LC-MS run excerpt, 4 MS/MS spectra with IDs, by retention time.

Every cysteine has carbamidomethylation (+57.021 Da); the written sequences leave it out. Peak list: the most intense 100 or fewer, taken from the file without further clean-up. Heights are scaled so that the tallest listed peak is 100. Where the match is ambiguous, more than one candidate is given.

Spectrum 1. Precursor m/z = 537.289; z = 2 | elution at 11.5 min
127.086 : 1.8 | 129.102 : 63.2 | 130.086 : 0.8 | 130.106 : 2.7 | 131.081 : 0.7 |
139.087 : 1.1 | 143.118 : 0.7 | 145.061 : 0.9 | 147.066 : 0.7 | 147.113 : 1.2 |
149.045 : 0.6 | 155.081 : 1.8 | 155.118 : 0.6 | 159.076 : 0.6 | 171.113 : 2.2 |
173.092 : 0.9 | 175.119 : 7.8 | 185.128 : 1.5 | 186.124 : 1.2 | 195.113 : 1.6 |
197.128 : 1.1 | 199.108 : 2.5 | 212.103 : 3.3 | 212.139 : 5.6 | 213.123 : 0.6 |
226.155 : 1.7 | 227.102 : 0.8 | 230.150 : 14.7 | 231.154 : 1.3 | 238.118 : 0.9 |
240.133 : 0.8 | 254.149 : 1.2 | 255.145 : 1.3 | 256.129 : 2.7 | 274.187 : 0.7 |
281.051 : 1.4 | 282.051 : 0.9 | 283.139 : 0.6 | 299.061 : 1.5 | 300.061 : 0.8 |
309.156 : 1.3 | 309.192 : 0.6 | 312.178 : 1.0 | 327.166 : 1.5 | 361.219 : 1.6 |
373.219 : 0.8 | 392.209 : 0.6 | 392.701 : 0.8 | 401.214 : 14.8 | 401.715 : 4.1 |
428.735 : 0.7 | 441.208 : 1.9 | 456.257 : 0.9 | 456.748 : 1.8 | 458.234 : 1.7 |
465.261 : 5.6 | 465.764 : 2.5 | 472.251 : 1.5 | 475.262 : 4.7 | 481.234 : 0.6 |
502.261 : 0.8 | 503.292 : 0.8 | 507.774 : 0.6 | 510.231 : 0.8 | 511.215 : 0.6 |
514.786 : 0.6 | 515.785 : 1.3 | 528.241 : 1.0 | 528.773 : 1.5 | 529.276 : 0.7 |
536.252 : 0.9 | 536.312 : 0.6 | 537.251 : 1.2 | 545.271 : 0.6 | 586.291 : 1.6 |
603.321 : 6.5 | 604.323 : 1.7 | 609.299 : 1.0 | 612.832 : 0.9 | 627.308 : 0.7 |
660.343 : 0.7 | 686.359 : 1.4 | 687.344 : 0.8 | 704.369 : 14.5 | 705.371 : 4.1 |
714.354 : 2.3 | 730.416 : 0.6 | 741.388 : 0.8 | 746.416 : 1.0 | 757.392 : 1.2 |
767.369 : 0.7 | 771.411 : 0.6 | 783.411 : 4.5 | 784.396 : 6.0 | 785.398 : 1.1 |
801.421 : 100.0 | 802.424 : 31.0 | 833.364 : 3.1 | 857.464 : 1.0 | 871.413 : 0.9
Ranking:
* (+43.01)-TKPTQNSVR, 0.99
Molecular formula: C43H76N16O16
Fragment annotation: b1 (145.061), internal PT-CO (171.113), y1 (175.119), internal PT (199.108), internal KP (226.155), b2-H2O (255.145), b2-NH3 (256.129), y2 (274.187), internal PTQ-H2O (309.156), internal PTQ (327.166), y3 (361.219), y7-H2O²⁺ (392.209), y7-NH3²⁺ (392.701), y7²⁺ (401.214), y7²⁺ M+1 (401.715), internal PTQN (441.208), y8-H2O²⁺ (456.257), y8-NH3²⁺ (456.748), y4-NH3 (458.234), y8²⁺ (465.261), y8²⁺ M+1 (465.764), y4 (475.262), internal PTQNS (528.241), precursor-NH3²⁺ (528.773), precursor-NH3²⁺ M+1 (529.276), y5-NH3 (586.291), y5 (603.321), y5 M+1 (604.323), internal PTQNSV (627.308), y6-H2O (686.359), y6-NH3 (687.344), y6 (704.369), y6 M+1 (705.371), y7-H2O (783.411), y7-NH3 (784.396), y7-NH3 M+1 (785.398), y7 (801.421), y7 M+1 (802.424)

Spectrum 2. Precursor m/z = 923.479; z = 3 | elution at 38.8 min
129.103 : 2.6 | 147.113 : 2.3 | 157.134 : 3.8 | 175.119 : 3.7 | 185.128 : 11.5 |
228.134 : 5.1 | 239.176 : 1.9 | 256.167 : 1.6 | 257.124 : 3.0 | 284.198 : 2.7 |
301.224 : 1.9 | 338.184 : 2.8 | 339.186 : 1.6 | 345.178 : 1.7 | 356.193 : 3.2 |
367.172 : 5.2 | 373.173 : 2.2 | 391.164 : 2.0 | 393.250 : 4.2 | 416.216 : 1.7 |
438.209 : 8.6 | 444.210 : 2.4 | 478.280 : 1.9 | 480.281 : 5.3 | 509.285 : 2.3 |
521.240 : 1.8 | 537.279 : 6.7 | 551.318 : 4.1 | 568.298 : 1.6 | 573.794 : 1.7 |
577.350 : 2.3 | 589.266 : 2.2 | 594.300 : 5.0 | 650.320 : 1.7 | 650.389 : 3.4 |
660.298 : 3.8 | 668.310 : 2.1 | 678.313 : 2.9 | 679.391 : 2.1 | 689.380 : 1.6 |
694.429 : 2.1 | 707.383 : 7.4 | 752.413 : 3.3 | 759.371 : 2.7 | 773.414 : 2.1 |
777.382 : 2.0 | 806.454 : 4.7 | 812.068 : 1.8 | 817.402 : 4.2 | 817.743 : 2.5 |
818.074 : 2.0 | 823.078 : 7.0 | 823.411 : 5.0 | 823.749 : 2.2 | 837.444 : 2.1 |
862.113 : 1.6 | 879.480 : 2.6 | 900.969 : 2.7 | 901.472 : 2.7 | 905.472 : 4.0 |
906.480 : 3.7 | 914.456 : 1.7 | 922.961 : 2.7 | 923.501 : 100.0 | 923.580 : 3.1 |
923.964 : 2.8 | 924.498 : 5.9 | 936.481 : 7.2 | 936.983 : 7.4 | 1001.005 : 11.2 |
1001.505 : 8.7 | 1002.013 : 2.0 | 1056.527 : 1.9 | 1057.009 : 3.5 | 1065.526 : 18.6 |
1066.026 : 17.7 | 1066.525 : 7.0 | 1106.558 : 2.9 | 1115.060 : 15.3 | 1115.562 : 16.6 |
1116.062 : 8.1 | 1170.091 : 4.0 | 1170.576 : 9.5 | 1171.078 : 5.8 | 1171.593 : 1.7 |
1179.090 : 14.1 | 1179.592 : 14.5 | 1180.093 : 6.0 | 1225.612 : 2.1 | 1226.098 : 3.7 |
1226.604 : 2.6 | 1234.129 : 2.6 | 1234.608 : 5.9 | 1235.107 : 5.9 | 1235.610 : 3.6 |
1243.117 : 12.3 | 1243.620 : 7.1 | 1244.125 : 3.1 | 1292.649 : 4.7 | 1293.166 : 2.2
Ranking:
* LAVQQVEEAQQLREHQEALHQQR, 0.99
Molecular formula: C116H190N40O39 | Source protein: Golgi integral membrane protein 4 (GOLIM4, O00461) | Species: Homo sapiens
Fragment annotation: a2 (157.134), y1 (175.119), b2 (185.128), internal VQ (228.134), internal QQ (257.124), b3 (284.198), internal VQQ (356.193), y4 (568.298), y9²⁺ (573.794), y6 (752.413), y14²⁺ (900.969), y14²⁺ M+1 (901.472), y15²⁺ (936.481), y15²⁺ M+1 (936.983), y16²⁺ (1001.005), y16²⁺ M+1 (1001.505), y16²⁺ M+2 (1002.013), y17-H2O²⁺ (1056.527), y17-NH3²⁺ (1057.009), y17²⁺ (1065.526), y17²⁺ M+1 (1066.026), y17²⁺ M+2 (1066.525), y18-NH3²⁺ (1106.558), y18²⁺ (1115.060), y18²⁺ M+1 (1115.562), y18²⁺ M+2 (1116.062), y19-H2O²⁺ (1170.091), y19-NH3²⁺ (1170.576), y19-NH3²⁺ M+1 (1171.078), y19²⁺ (1179.090), y19²⁺ M+1 (1179.592), y19²⁺ M+2 (1180.093), y20-H2O²⁺ (1234.129), y20-NH3²⁺ (1234.608), y20-NH3²⁺ M+1 (1235.107), y20-NH3²⁺ M+2 (1235.610), y20²⁺ (1243.117), y20²⁺ M+1 (1243.620), y20²⁺ M+2 (1244.125), y21²⁺ (1292.649)

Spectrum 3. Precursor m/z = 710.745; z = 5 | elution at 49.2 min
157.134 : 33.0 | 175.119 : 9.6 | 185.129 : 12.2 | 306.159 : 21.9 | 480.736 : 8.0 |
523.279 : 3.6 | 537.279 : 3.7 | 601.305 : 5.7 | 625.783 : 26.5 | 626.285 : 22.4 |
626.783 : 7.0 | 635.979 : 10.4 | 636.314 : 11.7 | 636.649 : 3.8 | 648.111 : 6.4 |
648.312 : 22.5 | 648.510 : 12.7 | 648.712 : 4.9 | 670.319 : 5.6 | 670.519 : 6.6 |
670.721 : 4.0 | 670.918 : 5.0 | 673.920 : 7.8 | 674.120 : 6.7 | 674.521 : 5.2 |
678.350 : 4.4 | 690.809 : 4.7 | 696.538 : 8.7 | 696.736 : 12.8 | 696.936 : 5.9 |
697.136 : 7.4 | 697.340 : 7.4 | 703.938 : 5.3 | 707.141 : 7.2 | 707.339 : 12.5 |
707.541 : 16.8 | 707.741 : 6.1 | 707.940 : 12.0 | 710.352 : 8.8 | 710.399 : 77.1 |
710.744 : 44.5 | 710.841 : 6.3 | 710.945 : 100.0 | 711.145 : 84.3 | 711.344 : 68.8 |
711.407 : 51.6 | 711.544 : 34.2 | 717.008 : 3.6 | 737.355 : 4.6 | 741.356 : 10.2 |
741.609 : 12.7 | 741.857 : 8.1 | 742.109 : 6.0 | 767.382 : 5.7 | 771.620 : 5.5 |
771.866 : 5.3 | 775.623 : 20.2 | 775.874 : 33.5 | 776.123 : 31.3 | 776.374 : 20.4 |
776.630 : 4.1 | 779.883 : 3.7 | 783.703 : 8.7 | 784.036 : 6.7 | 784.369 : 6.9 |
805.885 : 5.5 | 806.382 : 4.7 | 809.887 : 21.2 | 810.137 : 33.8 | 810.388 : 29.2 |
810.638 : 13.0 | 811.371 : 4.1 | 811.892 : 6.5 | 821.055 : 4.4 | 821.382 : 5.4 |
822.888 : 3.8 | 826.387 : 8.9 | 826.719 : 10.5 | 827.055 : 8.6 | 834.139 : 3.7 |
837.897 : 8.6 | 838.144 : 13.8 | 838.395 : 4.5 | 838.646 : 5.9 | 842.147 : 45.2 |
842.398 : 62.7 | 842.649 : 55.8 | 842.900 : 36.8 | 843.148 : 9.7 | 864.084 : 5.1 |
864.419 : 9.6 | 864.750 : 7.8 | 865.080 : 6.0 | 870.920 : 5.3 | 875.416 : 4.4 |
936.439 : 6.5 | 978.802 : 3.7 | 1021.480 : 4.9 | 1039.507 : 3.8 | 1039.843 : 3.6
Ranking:
* ALEHHRSEIQAEQDRKIEEVRDAMENEMR, 0.99
Molecular formula: C144H237N49O52S2 | Source protein: MICOS complex subunit MIC60 (IMMT, Q16891) | Species: Homo sapiens
Fragment annotation: a2 (157.134), y1 (175.119), b2 (185.129), y2 (306.159), b8²⁺ (480.736), b9²⁺ (537.279), b10²⁺ (601.305), y10²⁺ (625.783), y10²⁺ M+1 (626.285), y10²⁺ M+2 (626.783), y15³⁺ (635.979), y15³⁺ M+1 (636.314), y15³⁺ M+2 (636.649), y26⁵⁺ (648.111), y26⁵⁺ M+1 (648.312), y26⁵⁺ M+2 (648.510), y26⁵⁺ M+3 (648.712), y27⁵⁺ (673.920), y27⁵⁺ M+1 (674.120), y28⁵⁺ (696.538), y28⁵⁺ M+1 (696.736), y28⁵⁺ M+2 (696.936), y28⁵⁺ M+3 (697.136), precursor-H2O⁵⁺ (707.141), precursor-NH3⁵⁺ (707.339), precursor-NH3⁵⁺ M+1 (707.541), precursor-NH3⁵⁺ M+2 (707.741), precursor-NH3⁵⁺ M+3 (707.940), precursor⁵⁺ (710.744), precursor⁵⁺ M+1 (710.945), precursor⁵⁺ M+2 (711.145), precursor⁵⁺ M+3 (711.344), y17³⁺ (717.008), b19³⁺ (767.382), y19³⁺ (783.703), y19³⁺ M+1 (784.036), y19³⁺ M+2 (784.369), y13²⁺ (811.371), b14²⁺ (822.888), y20³⁺ (826.387), y20³⁺ M+1 (826.719), y20³⁺ M+2 (827.055), y21³⁺ (864.084), y21³⁺ M+1 (864.419), y21³⁺ M+2 (864.750), y21³⁺ M+3 (865.080), y14²⁺ (875.416)

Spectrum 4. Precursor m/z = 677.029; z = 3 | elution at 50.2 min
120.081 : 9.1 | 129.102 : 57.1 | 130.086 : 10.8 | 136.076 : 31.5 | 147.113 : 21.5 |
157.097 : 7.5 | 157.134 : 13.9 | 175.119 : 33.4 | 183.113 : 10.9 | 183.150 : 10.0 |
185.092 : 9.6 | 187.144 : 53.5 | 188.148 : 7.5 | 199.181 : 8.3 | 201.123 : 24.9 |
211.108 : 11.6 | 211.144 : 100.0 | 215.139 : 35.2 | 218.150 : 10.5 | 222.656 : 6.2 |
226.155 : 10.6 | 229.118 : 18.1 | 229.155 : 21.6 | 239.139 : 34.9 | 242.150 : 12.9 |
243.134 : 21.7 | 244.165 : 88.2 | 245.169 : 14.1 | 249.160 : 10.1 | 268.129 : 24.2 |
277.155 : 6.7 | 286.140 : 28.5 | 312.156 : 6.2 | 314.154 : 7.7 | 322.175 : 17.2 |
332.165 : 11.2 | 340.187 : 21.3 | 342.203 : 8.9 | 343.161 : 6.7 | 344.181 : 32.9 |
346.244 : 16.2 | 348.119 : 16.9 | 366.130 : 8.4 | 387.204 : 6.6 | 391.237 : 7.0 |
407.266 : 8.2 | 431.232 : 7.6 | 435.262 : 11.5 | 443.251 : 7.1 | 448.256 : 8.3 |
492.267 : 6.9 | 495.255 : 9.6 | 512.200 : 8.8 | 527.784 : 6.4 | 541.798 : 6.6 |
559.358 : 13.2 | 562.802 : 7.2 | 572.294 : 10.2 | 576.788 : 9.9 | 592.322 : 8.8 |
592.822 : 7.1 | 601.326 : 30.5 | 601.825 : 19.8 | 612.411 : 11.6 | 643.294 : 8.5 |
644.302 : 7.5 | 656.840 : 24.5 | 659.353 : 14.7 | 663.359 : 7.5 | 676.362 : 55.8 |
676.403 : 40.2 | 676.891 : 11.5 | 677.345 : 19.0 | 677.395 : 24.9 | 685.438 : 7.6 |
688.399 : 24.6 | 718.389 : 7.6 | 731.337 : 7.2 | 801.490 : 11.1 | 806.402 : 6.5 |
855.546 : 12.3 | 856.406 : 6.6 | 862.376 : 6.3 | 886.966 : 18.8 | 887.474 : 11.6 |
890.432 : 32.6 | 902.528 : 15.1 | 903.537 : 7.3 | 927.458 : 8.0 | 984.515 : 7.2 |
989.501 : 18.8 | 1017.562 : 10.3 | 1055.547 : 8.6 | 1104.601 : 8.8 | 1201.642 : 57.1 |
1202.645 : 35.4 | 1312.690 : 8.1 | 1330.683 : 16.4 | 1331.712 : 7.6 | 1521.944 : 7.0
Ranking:
* (+42.01)-TITLEVEPSDTIENVKAK, 0.99
Molecular formula: C88H149N21O33
Fragment annotation: y1-H2O (129.102), y1-NH3 (130.086), y1 (147.113), y2-NH3 (201.123), y2 (218.150), a2 (229.155), b2-H2O (239.139), b3-H2O (340.187), internal LEV (342.203), internal ENV (343.161), internal TLE (344.181), y3 (346.244), y8-NH3²⁺ (443.251), y5 (559.358), y11-H2O²⁺ (592.322), y11-H2O²⁺ M+1 (592.822), y11²⁺ (601.326), y11²⁺ M+1 (601.825), internal PSDTIE (643.294), y12-H2O²⁺ (656.840), y6 (688.399), y7 (801.490), y16²⁺ (886.966), y16²⁺ M+1 (887.474), y8 (902.528), y8 M+1 (903.537), y9 (1017.562), y10 (1104.601), y11 (1201.642), y11 M+1 (1202.645), y12-H2O (1312.690), y12 (1330.683)

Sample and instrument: Sample: Homo sapiens. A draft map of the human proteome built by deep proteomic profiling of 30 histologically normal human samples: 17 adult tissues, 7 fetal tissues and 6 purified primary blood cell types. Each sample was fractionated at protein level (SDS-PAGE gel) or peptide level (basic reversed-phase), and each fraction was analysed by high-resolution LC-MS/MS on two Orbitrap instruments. Experimental condition: clinical group: histologically normal; time: fetal; material: ovary; extract: basic reversed-phase peptide fractionation; method: basic reversed-phase fractionation, LTQ Orbitrap Elite; fraction: 03. The protease here was trypsin. Fragmentation | HCD.